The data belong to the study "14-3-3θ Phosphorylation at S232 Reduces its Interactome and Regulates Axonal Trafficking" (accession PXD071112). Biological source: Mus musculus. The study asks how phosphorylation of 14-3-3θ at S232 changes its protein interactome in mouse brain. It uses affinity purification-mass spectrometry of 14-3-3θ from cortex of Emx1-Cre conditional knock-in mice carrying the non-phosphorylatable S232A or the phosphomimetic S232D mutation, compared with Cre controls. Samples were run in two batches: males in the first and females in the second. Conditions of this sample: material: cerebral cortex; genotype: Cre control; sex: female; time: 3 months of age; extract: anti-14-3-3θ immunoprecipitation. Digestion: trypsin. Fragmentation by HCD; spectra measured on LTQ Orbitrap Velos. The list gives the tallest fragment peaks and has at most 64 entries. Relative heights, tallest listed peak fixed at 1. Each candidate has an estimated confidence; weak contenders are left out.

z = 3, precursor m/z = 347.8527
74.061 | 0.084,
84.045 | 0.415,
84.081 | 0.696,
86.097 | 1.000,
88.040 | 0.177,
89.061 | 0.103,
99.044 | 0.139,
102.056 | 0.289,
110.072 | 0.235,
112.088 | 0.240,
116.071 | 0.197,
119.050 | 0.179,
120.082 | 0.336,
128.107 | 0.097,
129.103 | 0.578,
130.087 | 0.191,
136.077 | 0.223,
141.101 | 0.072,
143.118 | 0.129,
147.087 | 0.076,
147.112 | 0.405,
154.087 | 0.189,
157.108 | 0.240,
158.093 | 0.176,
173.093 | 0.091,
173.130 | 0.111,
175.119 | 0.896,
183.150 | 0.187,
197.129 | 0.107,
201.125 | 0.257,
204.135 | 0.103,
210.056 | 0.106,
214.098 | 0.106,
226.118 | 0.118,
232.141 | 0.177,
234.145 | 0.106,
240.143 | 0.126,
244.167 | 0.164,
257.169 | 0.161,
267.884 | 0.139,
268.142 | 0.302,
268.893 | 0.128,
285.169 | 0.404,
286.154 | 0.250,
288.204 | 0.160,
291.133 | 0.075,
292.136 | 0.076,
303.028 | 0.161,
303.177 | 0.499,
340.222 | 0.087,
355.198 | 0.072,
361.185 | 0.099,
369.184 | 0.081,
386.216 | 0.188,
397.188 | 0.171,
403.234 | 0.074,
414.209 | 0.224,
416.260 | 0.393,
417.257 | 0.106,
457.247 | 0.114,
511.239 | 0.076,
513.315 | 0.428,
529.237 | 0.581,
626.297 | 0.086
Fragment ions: y1 at 175.12; y2 at 303.18; y3 at 416.26; y4 at 513.32; b2 at 285.17; b3 at 414.21; b4 at 529.24; b5 at 626.30; y1-H2O at 157.11; y1-NH3 at 158.09; y2-NH3 at 286.15; b2-NH3 at 268.14; b3-NH3 at 397.19; b6-H2O^2+ at 361.19; a2 at 257.17; a3 at 386.22; Imm-E-H2O at 84.05; Imm-L/I at 86.10; Imm-D at 88.04; Imm-E at 102.06; Imm-R-NH3 at 112.09
Assignment: RQEDPLQR - firm, 99%
Mods: none | Calculated mass: 1040.5363 Da | Intensity explained: 51% | Backbone bonds with an ion: 6 of 7 | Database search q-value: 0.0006 | Order not fixed by the main ion series: R1-Q2